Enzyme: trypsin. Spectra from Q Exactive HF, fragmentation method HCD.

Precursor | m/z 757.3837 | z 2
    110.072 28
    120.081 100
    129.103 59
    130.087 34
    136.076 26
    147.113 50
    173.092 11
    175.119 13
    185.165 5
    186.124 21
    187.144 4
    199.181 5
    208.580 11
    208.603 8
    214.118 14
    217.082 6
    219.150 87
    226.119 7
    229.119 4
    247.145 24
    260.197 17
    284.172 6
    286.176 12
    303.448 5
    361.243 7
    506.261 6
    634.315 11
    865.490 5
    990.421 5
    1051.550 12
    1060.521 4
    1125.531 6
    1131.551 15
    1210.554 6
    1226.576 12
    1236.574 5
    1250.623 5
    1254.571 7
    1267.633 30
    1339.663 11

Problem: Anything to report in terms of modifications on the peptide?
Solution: No.

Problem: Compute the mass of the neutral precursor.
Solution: Using (m/z − 1.00728) × 2, the mass is 1512.753 Da.

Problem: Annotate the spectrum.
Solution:
| m/z | ion |
|---|---|
| 147.113 | y(1) +K |
| 260.197 | y(2) +L |
| 361.243 | y(3) +T |
| 865.490 | y(7) |
| 1051.550 | y(9) +AD |
| 1267.633 | y(11) +SE |
| 634.315 | y(11)^2 |
| 247.145 | b(2) +FV |
| 1254.571 | b(11) |
| 129.103 | y(1)-H2O |
| 130.087 | y(1)-NH3 |
| 1250.623 | y(11)-NH3 |
| 1236.574 | b(11)-H2O |
| 219.150 | a(2) |
| 1226.576 | a(11) |
| 217.082 | SE internal |
| 120.081 | imm. F |

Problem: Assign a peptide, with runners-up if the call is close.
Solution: FVSEADRNSFTLK (confident, 99%)

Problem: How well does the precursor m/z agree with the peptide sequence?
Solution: Compared with the calculated m/z (757.3859), the error amounts to -2.9 ppm.

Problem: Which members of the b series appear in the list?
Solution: b2 and b11.

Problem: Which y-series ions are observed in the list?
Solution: y1, y2, y3, y7, y9 and y11.